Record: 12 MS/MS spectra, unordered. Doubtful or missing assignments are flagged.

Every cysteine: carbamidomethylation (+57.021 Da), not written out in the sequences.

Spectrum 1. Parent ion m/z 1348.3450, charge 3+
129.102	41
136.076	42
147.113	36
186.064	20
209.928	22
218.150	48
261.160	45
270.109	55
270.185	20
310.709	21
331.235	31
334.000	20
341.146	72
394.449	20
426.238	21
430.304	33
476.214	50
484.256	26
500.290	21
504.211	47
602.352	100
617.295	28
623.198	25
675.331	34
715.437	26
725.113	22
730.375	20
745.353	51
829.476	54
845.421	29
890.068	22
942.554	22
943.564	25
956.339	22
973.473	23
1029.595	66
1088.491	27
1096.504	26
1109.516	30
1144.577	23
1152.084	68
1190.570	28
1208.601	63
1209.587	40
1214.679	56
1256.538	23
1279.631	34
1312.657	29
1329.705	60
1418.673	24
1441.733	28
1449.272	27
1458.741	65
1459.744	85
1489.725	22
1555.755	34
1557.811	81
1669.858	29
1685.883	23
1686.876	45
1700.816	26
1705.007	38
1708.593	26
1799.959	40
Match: unidentified

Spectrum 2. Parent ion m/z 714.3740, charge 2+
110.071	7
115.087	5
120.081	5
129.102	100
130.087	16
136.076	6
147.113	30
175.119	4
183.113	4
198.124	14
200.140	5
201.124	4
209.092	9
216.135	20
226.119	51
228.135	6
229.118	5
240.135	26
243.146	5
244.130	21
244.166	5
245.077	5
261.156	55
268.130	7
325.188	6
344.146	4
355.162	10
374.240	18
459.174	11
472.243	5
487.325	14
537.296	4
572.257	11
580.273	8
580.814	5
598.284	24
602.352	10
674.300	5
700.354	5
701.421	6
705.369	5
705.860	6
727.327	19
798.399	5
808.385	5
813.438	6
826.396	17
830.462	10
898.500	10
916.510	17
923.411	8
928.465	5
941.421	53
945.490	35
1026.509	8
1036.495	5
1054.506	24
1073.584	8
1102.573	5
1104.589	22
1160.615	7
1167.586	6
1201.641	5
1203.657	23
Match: no peptide assigned

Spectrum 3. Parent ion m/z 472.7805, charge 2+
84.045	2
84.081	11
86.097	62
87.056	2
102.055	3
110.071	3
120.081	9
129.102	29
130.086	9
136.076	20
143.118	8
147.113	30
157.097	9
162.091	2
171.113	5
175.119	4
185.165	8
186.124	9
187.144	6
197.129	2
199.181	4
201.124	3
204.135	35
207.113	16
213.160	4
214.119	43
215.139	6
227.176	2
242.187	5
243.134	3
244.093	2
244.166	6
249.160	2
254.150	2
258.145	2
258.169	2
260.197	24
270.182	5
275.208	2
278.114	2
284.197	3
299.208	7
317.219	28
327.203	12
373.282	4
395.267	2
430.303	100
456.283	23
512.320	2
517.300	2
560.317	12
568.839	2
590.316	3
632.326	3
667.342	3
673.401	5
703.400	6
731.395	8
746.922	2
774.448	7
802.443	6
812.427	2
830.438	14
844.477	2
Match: unassigned

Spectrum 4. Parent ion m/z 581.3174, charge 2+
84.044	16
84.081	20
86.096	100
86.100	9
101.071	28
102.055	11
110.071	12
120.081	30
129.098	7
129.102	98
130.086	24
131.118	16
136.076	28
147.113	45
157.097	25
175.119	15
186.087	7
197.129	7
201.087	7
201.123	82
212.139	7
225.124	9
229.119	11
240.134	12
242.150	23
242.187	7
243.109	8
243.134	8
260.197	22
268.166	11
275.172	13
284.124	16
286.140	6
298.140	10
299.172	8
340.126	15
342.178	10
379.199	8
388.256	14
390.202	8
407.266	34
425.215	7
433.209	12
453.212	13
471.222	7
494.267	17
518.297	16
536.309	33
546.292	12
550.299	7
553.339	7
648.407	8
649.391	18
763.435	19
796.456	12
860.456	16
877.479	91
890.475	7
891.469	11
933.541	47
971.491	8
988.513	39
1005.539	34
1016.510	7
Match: (+42.01)-LQNNLEFLK picked at isotope +1 (0.90)
Calculated mass: 1159.6237 Da
Peak assignments: E-H2O immonium 84.044 | K-NH3 immonium 84.081 | L/I immonium 86.096 | Q immonium 101.071 | E immonium 102.055 | F immonium 120.081 | y1-H2O 129.102 | y1-NH3 130.086 | y1 147.113 | LE-H2O internal 225.124 | y2-H2O 242.187 | QN internal 243.109 | LE internal 243.134 | y2 260.197 | NNL internal 342.178 | LEF internal 390.202 | y3 407.266 | NNLE internal 471.222 | y8-H2O 2+ 494.267 | y4-H2O 518.297 | y4 536.309 | y5 649.391 | y6 763.435 | y7-NH3 860.456 | y7 877.479 | y8-NH3 988.513 | y8 1005.539

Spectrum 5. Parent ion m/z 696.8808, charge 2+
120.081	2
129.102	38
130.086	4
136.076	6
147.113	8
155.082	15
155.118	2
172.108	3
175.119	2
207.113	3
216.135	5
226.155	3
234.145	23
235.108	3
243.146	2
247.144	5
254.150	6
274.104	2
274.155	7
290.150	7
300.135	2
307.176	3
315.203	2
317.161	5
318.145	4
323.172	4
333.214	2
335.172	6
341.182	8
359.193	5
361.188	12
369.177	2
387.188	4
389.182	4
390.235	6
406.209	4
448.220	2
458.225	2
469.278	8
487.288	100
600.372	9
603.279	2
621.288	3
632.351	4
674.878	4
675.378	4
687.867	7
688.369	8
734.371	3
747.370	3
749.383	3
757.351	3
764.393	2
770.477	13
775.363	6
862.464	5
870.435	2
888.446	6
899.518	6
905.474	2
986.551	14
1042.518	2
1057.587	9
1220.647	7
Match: none found

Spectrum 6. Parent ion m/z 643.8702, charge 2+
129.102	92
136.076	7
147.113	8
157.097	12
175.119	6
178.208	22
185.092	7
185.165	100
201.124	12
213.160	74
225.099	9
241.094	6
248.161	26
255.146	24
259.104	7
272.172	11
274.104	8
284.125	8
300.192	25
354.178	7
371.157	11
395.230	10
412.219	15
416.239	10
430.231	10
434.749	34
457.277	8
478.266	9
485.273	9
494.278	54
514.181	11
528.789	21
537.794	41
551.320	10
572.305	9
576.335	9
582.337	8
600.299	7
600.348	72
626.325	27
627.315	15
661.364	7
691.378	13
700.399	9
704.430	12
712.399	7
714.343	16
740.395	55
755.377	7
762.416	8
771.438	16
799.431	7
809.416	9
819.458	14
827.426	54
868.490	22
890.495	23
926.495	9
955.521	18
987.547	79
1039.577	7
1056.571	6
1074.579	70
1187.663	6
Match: VIN(+0.98)NKNIELTK (0.45); VINN(+0.98)KNIELTK (0.35); VINNKN(+0.98)IELTK (0.20)
Positional isomers that this scan does not fully resolve.
Peak assignments, assuming the first: y1-H2O 129.102 | y1 147.113 | a2 185.165 | b2 213.160 | y2 248.161 | a3 300.192 | KNIE internal 485.273 | y9-H2O 2+ 528.789 | y9 2+ 537.794 | b8 926.495 | b9 1039.577 | y9-H2O 1056.571 | y9 1074.579 | y10 1187.663

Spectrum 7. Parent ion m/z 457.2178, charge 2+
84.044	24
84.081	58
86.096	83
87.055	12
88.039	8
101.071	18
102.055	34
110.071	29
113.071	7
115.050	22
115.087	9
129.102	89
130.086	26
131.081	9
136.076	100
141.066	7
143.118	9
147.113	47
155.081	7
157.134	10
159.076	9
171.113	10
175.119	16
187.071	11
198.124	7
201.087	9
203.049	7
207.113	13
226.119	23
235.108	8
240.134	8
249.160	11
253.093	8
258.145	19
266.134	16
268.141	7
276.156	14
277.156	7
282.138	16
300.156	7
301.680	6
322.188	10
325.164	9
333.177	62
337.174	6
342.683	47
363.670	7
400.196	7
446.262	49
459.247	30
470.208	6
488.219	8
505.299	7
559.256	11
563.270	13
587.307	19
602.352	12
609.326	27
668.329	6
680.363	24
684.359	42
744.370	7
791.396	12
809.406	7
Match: (+42.01)-ADPQHFR picked at isotope +1 (0.90)
Calculated mass: 911.4250 Da
Peak assignments: Q-NH3 immonium 84.044 | D immonium 88.039 | Q immonium 101.071 | H immonium 110.071 | y1 175.119 | a2 201.087 | y2 322.188 | y5 2+ 342.683 | y6 2+ 400.196 | y3 459.247 | y4 587.307 | y5 684.359

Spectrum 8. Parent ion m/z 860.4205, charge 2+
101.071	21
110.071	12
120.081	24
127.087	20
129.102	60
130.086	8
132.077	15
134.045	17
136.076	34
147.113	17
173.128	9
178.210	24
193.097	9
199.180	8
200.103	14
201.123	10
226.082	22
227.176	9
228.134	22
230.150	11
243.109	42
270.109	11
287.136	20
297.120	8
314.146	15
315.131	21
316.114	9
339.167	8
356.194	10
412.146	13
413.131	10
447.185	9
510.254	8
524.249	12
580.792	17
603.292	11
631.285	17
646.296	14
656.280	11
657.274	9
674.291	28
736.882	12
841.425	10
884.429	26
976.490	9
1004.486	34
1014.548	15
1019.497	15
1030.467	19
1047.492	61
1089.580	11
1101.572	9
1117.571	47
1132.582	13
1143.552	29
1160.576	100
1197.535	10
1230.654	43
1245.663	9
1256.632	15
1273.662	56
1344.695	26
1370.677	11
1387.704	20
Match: no reliable match

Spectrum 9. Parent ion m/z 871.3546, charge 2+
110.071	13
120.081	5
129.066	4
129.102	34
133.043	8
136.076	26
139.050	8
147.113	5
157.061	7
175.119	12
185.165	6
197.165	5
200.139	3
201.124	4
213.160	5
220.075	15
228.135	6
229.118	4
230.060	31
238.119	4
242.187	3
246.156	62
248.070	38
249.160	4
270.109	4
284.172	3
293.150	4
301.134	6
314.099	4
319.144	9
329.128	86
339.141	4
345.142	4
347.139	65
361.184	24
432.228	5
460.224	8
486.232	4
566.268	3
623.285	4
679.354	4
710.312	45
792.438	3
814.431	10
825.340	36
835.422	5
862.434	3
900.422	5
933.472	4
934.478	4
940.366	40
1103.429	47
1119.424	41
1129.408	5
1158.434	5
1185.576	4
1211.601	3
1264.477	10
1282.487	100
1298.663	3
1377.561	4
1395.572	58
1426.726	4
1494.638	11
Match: no reliable match

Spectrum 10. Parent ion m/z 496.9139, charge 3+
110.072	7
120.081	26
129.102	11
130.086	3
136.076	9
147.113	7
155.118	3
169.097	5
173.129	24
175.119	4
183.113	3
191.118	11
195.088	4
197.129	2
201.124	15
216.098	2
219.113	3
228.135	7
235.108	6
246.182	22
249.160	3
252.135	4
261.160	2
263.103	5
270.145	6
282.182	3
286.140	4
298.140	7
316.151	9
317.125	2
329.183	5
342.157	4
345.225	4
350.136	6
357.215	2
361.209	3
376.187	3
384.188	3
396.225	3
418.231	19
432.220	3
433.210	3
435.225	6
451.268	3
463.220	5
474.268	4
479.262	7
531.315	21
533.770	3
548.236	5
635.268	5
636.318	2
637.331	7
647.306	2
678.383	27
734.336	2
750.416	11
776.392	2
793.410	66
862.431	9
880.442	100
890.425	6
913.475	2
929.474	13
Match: unknown

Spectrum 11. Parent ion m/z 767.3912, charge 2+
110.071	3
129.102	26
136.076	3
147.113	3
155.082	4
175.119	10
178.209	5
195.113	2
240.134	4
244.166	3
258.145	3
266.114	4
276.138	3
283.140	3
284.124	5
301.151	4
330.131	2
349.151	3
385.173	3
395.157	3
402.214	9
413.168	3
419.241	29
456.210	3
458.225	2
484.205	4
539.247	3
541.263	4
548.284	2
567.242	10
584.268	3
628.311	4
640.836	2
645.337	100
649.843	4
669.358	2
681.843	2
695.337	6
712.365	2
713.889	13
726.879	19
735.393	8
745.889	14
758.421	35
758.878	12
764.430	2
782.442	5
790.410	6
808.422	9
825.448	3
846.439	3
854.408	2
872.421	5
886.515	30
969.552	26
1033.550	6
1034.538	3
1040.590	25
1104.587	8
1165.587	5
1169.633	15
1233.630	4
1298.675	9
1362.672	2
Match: unidentified

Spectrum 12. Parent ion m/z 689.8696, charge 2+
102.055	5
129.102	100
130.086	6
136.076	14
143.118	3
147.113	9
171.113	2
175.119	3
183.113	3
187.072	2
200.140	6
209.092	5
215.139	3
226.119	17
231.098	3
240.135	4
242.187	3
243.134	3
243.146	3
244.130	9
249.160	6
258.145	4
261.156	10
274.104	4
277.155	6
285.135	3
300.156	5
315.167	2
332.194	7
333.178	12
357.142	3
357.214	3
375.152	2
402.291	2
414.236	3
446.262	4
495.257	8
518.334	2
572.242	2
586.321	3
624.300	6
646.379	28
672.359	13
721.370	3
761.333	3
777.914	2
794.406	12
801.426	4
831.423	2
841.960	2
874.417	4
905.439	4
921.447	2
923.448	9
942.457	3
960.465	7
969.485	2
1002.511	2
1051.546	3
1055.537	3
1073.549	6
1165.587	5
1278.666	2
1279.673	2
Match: no confident match

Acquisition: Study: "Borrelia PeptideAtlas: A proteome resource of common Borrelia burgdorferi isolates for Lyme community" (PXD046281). The analysed material came from Borreliella burgdorferi.